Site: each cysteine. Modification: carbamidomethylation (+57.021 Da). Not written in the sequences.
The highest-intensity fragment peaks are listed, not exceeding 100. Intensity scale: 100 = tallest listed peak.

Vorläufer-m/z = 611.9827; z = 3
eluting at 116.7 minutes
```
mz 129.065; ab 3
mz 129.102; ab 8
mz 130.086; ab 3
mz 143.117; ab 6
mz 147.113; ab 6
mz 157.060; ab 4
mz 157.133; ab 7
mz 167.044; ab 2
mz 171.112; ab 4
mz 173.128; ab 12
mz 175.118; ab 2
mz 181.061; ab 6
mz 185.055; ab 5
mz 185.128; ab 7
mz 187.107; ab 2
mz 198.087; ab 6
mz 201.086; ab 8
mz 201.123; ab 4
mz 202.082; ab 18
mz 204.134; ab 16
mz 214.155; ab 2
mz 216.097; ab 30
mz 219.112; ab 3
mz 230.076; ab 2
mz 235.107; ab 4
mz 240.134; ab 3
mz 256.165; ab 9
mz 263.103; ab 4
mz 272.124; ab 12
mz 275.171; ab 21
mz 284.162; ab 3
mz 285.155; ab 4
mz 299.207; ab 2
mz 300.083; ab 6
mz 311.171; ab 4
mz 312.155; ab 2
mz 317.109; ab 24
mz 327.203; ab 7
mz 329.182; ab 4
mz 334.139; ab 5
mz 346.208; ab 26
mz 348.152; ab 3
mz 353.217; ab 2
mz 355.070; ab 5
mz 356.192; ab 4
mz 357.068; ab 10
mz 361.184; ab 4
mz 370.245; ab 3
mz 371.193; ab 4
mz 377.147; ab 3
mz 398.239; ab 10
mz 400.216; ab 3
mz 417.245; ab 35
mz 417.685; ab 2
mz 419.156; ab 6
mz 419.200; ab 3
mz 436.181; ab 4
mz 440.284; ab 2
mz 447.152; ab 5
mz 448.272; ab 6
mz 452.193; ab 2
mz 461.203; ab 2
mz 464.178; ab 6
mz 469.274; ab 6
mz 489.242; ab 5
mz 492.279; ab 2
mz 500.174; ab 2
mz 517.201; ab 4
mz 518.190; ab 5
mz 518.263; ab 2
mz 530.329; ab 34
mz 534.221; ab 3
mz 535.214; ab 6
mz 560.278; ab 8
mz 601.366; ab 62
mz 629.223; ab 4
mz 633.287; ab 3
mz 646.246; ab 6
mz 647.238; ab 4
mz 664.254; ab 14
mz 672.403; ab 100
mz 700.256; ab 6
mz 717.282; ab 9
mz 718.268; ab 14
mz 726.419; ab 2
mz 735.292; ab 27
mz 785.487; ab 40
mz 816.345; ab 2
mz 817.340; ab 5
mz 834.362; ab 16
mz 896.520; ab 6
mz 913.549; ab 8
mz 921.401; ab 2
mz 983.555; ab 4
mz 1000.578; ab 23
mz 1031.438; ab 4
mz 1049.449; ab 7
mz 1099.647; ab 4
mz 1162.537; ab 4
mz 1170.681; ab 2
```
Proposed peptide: SNDFAEAVSQLAALAAAGK (very strong, 99%)
Modified residues: none; Molecular formula: C79H128N22O28; Explained intensity: 83%; Bonds covered: 17 of 18; Source protein: Mating pair stabilization protein TraN (traN, P24082); Order not fixed by the main ion series: S1-N2
Matched peaks: 129.065: int(AG), 129.102: y1-18, 130.086: y1-17, 143.117: int(AV-28), 147.113: y1, 157.133: int(LA-28), 171.112: int(AV), 185.055: b2-17, 185.128: int(LA), 187.107: y2-17, 198.087: int(SQ-18), 201.086: int(AE), 202.082: b2, 204.134: y2, 216.097: int(SQ), 219.112: int(FA), 230.076: int(ND), 235.107: int(DF-28), 256.165: int(LAA), 263.103: int(DF), 272.124: int(AEA), 275.171: y3, 300.083: b3-17, 317.109: b3, 327.203: int(AALA), 329.182: y4-17, 334.139: int(DFA), 346.208: y4, 348.152: int(FAE), 371.193: int(AEAV), 377.147: int(NDF), 400.216: y5-17, 417.245: y5, 436.181: a4, 447.152: b4-17, 464.178: b4, 492.279: y11-17(2+), 517.201: b5-18, 518.190: b5-17, 530.329: y6, 535.214: b5, 601.366: y7, 646.246: b6-18, 664.254: b6, 672.403: y8, 717.282: b7-18, 718.268: b7-17, 735.292: b7, 785.487: y9, 816.345: b8-18, 817.340: b8-17, 834.362: b8, 896.520: y10-17, 913.549: y10, 921.401: b9, 983.555: y11-17, 1000.578: y11, 1031.438: b10-18, 1049.449: b10, 1099.647: y12, 1162.537: b11, 1170.681: y13

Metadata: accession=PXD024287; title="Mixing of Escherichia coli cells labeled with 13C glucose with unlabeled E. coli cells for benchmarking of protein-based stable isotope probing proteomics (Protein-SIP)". The sample derives from Escherichia coli. Sample conditions: strain: K-12; material: cell pellet; medium: M9 minimal medium with glucose. Cleaved with trypsin. The instrument in this experiment was Q Exactive Plus; ions were fragmented by HCD.